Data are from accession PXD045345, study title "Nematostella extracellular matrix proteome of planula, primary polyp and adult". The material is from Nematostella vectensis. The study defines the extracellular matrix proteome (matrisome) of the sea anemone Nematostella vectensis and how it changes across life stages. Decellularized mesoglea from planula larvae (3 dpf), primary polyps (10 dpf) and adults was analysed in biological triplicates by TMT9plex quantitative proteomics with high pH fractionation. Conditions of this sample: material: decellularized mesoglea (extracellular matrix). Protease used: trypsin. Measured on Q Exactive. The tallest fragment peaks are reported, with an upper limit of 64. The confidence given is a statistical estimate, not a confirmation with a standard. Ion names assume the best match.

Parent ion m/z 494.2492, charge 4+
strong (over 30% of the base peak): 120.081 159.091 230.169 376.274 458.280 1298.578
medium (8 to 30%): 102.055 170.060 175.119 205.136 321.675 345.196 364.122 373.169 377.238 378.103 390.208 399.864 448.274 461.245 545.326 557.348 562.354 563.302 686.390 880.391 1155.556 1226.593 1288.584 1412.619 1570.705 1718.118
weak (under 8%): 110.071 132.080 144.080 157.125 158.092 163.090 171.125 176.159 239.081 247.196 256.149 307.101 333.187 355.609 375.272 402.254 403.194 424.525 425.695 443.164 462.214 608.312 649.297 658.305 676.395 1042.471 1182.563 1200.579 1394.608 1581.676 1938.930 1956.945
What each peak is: 376.274 y1 +K[+229.1629] | 562.354 y2 +W | 676.395 y3 +N | 1288.584 y8 | 345.196 b1 +[+229.1629]-D | 458.280 b2 +I | 557.348 b3 +V | 686.390 b4 +E | 1298.578 b9 | 1412.619 b10 +N | 545.326 y2-NH3 | 1394.608 b10-H2O | 1581.676 b11-NH3 | 102.055 E immonium | 159.091 W immonium | 230.169 whole tag
Rank 1: [+229.1629]-DIVESC[+57.0215]VLDNWK[+229.1629] with a calcium ion in place of two protons (+37.947 Da) (unlocalised) (fairly confident)
Neutral mass: 1972.968 Da